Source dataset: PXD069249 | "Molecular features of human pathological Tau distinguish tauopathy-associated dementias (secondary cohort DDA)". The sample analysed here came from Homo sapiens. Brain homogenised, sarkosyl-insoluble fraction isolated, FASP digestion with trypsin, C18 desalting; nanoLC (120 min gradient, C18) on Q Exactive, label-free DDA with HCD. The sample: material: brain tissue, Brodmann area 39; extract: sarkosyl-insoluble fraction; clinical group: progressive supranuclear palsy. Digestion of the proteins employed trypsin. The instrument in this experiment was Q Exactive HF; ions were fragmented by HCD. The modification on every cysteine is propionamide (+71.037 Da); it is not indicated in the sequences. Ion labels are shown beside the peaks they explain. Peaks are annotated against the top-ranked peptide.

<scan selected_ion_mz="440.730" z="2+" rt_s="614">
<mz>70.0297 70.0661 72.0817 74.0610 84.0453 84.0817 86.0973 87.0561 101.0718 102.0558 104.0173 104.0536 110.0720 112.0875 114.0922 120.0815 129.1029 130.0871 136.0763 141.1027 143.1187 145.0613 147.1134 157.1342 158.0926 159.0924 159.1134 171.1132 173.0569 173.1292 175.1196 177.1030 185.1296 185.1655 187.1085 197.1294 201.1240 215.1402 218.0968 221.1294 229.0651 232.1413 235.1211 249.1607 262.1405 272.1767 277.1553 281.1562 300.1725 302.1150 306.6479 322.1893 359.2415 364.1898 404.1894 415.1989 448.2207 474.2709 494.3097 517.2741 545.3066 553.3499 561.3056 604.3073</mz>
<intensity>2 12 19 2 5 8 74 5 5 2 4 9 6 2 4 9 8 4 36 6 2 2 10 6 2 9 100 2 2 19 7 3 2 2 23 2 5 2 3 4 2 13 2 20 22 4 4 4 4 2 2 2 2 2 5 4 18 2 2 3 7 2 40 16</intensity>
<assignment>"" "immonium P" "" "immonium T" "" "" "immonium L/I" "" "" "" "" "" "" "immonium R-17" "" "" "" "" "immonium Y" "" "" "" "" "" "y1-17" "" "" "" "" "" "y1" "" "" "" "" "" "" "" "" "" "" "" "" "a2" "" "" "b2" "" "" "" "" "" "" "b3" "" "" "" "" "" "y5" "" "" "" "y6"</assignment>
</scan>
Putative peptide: LYSGSPTR
Match confidence: uncertain, 40%
Competing matches: YLSVQDR [outside chance, 25%]; IYDSNLR [outside chance, 15%]
More than one sequence is compatible with the scan.